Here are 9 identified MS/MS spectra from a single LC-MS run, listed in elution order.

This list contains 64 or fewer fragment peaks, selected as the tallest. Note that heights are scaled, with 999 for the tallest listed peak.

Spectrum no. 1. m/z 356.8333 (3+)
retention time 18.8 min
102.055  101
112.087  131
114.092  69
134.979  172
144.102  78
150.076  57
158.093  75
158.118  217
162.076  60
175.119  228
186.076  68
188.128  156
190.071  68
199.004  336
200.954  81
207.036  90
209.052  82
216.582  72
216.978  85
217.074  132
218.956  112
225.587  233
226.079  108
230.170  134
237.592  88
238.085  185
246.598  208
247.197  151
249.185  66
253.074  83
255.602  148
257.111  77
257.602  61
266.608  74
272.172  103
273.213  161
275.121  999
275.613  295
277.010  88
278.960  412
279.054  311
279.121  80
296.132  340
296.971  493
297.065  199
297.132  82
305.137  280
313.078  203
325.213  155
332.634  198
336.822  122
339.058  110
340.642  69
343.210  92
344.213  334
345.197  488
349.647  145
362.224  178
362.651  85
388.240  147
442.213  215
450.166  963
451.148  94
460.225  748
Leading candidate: [+229.1629]-DDVEAPR plus a calcium ion in place of two protons (+37.947 Da), site not determined, 90%
Matched peaks:
Imm-R-NH3: 112.087
y1-NH3: 158.093
y1: 175.119
intact tag: 230.170
y4-H2O++: 246.598
y4++: 255.602
y2: 272.172
y5-H2O++: 296.132
y5++: 305.137
y3: 343.210
b1: 345.197
y6++: 362.651
b2-H2O: 442.213
b2: 460.225

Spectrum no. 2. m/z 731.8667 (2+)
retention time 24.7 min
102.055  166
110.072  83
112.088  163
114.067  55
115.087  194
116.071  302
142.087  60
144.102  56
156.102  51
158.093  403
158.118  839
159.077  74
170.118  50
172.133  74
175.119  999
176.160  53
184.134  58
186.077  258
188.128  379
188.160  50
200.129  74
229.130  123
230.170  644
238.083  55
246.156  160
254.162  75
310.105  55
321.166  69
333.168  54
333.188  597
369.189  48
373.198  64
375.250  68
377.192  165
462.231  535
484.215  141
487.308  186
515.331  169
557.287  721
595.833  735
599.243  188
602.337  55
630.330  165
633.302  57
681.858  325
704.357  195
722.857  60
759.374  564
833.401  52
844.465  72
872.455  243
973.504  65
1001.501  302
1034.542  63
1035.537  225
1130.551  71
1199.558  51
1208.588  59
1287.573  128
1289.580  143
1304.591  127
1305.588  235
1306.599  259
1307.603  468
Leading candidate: [+229.1629]-GDK[+100.0160]EIEESAR, 90%
Backbone bonds with an ion: 7 of 9
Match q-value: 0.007
Matched peaks:
Imm-E: 102.055
Imm-R-NH3: 112.088
y1-NH3: 158.093
y1: 175.119
y2-NH3: 229.130
intact tag: 230.170
y2: 246.156
y3: 333.188
y4: 462.231
a3: 602.337
b3: 630.330
y6: 704.357
prec-H2O++: 722.857
b4: 759.374
y7: 833.401
a5: 844.465
b5: 872.455
a6: 973.504
b6: 1001.501
b7: 1130.551
b8-H2O: 1199.558

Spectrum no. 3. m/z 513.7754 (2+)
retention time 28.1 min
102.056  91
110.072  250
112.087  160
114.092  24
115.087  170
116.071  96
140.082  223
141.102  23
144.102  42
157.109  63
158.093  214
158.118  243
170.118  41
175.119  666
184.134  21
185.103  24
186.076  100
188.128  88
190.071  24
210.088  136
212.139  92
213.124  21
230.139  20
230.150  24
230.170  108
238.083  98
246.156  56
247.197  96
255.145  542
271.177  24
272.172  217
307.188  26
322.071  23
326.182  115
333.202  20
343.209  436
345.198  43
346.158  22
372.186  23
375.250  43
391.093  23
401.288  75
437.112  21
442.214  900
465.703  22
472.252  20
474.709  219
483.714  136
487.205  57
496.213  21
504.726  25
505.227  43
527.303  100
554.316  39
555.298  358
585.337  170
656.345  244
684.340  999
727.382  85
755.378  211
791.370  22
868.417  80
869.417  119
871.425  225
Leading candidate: [+229.1629]-DD[-18.0106]LEAPR, 85%
Backbone bonds with an ion: 6 of 6
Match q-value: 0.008
Matched peaks:
Imm-E: 102.056
Imm-R-NH3: 112.087
y1-H2O: 157.109
y1-NH3: 158.093
y1: 175.119
intact tag: 230.170
y2-NH3: 255.145
y2: 272.172
y3-NH3: 326.182
y3: 343.209
b1: 345.198
b2: 442.214
y4: 472.252
a3: 527.303
b3: 555.298
y5: 585.337
a4: 656.345
b4: 684.340
a5: 727.382
b5: 755.378

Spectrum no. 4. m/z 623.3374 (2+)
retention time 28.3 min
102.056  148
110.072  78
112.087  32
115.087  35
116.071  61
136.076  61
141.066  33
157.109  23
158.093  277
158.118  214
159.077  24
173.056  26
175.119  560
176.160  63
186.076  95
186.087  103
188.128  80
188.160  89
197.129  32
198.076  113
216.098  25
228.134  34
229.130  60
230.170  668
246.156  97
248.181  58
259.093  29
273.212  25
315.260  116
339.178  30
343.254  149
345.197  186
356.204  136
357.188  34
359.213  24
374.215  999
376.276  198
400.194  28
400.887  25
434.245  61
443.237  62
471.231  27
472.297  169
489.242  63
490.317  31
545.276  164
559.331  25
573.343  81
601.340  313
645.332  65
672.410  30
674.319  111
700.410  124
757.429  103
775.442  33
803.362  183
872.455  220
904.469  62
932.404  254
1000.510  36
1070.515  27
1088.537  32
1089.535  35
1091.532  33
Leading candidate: [+229.1629]-LEEVGN[+0.9840]QAR, 99%
Backbone bonds with an ion: 8 of 8
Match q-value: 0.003
Matched peaks:
Imm-E: 102.056
Imm-R-NH3: 112.087
y1-H2O: 157.109
y1-NH3: 158.093
GN[+0.9840] internal: 173.056
y1: 175.119
y2-NH3: 229.130
intact tag: 230.170
y2: 246.156
EE internal: 259.093
a1: 315.260
b1: 343.254
y3-H2O: 356.204
y3-NH3: 357.188
y3: 374.215
y4-H2O: 471.231
b2: 472.297
y4: 489.242
a3: 573.343
b3: 601.340
y6: 645.332
a4: 672.410
b4: 700.410
b5: 757.429
b6: 872.455
b7: 1000.510

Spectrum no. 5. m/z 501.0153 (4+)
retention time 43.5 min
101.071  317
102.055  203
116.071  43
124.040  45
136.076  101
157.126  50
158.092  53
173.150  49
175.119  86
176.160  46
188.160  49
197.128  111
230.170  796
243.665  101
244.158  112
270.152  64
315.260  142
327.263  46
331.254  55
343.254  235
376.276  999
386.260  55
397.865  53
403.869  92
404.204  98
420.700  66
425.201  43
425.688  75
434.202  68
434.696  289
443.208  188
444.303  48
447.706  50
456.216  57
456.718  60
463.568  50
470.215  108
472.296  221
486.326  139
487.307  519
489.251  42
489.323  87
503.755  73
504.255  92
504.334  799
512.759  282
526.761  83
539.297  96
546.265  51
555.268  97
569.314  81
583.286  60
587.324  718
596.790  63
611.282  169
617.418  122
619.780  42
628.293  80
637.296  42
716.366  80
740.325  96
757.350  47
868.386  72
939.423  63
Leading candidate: [+229.1629]-IEDEQALGM[+15.9949]QLQK[+229.1629] and an aluminium ion in place of three protons (+23.958 Da), position not fixed by the fragments, 90%
Matched peaks:
Imm-Q: 101.071
Imm-E: 102.055
intact tag: 230.170
y2-NH3++: 244.158
a1: 315.260
b1: 343.254
y1: 376.276
a2: 444.303
b2: 472.296
y2-H2O: 486.326
y2-NH3: 487.307
y2: 504.334
b3-H2O: 569.314
b3: 587.324
y3: 617.418
b4: 740.325
b5: 868.386
b6: 939.423

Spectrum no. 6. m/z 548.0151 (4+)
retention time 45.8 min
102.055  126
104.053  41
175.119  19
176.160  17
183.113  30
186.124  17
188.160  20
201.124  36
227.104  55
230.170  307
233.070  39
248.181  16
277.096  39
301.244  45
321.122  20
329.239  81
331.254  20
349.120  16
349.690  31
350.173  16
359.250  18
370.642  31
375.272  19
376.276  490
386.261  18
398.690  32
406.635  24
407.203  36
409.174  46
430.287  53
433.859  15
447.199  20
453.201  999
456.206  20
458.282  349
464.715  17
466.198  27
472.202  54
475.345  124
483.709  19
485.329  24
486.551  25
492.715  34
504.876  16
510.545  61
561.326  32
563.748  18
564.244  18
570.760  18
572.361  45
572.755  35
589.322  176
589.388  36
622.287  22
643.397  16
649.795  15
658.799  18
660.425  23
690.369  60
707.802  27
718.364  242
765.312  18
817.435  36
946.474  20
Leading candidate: [+229.1629]-VEMEVEVSEDDANVK[+229.1629] with a calcium ion in place of two protons (+37.947 Da); the site is not settled, 90%
Matched peaks:
Imm-E: 102.055
Imm-M: 104.053
intact tag: 230.170
a1: 301.244
b1: 329.239
y1-NH3: 359.250
y1: 376.276
a2: 430.287
y6-NH3++: 456.206
b2: 458.282
y6++: 464.715
y2: 475.345
a3: 561.326
y8-H2O++: 563.748
y8-NH3++: 564.244
y3-NH3: 572.361
y8++: 572.755
b3: 589.322
y3: 589.388
y9++: 622.287
y4-NH3: 643.397
y4: 660.425
a4: 690.369
b4: 718.364
b5: 817.435
b6: 946.474

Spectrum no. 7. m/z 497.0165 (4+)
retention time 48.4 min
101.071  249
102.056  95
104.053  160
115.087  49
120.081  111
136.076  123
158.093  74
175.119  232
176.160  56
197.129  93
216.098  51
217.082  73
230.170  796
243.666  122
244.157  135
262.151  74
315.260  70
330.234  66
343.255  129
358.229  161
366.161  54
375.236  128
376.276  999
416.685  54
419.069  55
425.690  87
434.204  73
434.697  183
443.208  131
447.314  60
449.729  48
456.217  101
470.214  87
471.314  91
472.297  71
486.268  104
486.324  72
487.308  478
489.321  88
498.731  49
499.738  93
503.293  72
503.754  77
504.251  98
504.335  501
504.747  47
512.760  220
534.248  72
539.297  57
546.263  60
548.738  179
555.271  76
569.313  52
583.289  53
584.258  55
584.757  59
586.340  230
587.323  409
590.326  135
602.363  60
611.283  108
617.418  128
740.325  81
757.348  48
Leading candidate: [+229.1629]-IEDEQALGMQLQK[+229.1629] with an aluminium ion in place of three protons (+23.958 Da); the site is not settled, 90%
Matched peaks:
Imm-Q: 101.071
Imm-E: 102.056
Imm-M: 104.053
intact tag: 230.170
y2-NH3++: 244.157
a1: 315.260
b1: 343.255
y1: 376.276
b2: 472.297
y2-H2O: 486.324
y2-NH3: 487.308
y2: 504.335
b3-H2O: 569.313
b3: 587.323
y3: 617.418
b4: 740.325

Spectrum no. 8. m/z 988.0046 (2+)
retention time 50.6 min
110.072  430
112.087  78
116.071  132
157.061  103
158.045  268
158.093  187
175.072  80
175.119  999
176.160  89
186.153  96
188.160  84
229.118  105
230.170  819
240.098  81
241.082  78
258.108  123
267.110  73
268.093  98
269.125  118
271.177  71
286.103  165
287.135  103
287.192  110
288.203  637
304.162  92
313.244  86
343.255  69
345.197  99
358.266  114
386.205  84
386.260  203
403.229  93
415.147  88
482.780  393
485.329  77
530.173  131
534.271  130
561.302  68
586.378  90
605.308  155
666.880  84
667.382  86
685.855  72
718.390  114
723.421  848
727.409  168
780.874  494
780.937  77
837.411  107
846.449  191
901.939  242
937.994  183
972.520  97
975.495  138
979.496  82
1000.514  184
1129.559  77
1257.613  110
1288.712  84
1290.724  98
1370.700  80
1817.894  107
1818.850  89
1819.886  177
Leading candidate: [+229.1629]-GQEDLK[+100.0160]EQLAMVER, 90%
Backbone bonds with an ion: 9 of 13
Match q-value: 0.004
Matched peaks:
Imm-R-NH3: 112.087
y1-NH3: 158.093
y1: 175.119
intact tag: 230.170
y2-NH3: 287.135
b1: 287.192
y2: 304.162
y3-NH3: 386.205
y3: 403.229
y4: 534.271
y5: 605.308
b9++: 685.855
y6: 718.390
y7: 846.449
a6: 972.520
y8: 975.495
prec-NH3++: 979.496
b6: 1000.514
b7: 1129.559
b8: 1257.613
b9: 1370.700

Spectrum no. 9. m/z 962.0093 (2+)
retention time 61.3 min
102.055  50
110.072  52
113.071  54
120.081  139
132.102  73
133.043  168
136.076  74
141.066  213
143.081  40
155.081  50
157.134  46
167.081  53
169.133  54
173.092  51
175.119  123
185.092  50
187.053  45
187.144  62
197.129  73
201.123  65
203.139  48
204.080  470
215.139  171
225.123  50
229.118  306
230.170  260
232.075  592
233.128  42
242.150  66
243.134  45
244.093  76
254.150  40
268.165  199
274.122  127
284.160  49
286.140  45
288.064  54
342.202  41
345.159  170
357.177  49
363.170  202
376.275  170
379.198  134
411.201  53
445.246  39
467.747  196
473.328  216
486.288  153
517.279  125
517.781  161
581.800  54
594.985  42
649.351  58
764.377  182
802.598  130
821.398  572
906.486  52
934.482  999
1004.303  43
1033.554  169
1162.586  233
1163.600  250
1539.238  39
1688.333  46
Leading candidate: [+229.1629]-AGQYDGLVELATIC[+57.0215]AL, 99%
Backbone bonds with an ion: 10 of 15
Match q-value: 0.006
Specificity: one end was not made by the enzyme
Matched peaks:
Imm-E: 102.055
y1: 132.102
Imm-C(cam): 133.043
Imm-Y: 136.076
y2: 203.139
intact tag: 230.170
DGL internal: 286.140
LVE internal: 342.202
y3-H2O: 345.159
y3: 363.170
b3: 486.288
b4: 649.351
b5: 764.377
b6: 821.398
a7: 906.486
b7: 934.482
b8: 1033.554
b9: 1162.586
b9 13C: 1163.600

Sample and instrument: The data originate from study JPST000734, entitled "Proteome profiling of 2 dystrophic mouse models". In terms of species, the sample is from Mus musculus. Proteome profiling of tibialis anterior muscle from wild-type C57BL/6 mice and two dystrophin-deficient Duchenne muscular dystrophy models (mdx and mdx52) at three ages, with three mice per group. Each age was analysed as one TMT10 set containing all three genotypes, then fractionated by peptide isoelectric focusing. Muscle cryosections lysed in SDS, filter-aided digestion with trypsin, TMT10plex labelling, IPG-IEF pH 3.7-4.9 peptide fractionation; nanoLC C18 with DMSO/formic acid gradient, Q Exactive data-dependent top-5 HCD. Recorded for this sample: strain: C57BL/6 background; material: tibialis anterior muscle; health: mixed: healthy and Duchenne muscular dystrophy models; time: 80 weeks of age; multiplexed genotypes: wild type, mdx, mdx52 (3 mice each); fraction: IEF fraction 09. The peptides come from proteins digested with trypsin. Precursors were fragmented using HCD; instrument: Q Exactive.